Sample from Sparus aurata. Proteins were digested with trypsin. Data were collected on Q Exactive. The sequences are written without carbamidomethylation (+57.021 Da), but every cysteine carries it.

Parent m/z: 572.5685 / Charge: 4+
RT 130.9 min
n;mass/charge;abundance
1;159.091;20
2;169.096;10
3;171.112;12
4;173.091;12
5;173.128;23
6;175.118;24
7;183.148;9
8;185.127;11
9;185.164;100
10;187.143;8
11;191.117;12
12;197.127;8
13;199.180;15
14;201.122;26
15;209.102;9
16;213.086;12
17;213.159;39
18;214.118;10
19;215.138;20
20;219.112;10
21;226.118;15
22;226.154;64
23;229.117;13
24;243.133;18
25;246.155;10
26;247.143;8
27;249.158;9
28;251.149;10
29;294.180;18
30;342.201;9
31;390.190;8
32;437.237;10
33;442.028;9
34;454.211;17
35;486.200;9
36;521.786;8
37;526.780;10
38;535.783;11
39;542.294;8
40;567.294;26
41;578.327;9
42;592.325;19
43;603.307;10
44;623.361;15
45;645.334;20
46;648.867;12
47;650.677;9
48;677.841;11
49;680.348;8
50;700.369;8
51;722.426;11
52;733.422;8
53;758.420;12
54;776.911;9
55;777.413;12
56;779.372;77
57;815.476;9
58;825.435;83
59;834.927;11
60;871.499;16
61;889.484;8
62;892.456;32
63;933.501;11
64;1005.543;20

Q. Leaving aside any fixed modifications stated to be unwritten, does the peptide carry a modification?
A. No modifications to list.

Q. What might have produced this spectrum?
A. VLEAPKPPIEAHLLPDICFK
Confidence: 0.99
Other contenders: -

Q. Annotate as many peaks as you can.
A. a2 at 185.164, y14(2+) at 825.435, y6 at 779.372, internal PK at 226.154, b2 at 213.159, y7 at 892.456, internal DI-28 at 201.122, y4 at 567.294, internal LE-28 at 215.138, internal PPIEAH at 645.334, y8 at 1005.543, internal LE at 243.133, y2 at 294.180, y3 at 454.211, internal DI at 229.117, y13(2+)+i at 777.413, internal PD at 213.086, internal AP at 169.096, internal PPIE at 437.237, internal HL at 251.149, y13(2+) at 776.911, internal AH at 209.102, internal PDIC at 486.200, b3 at 342.201, y15(2+) at 889.484, y6(2+) at 390.190

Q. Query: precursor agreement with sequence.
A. Using the theoretical m/z of 572.5684, one obtains an error of +0.1 ppm.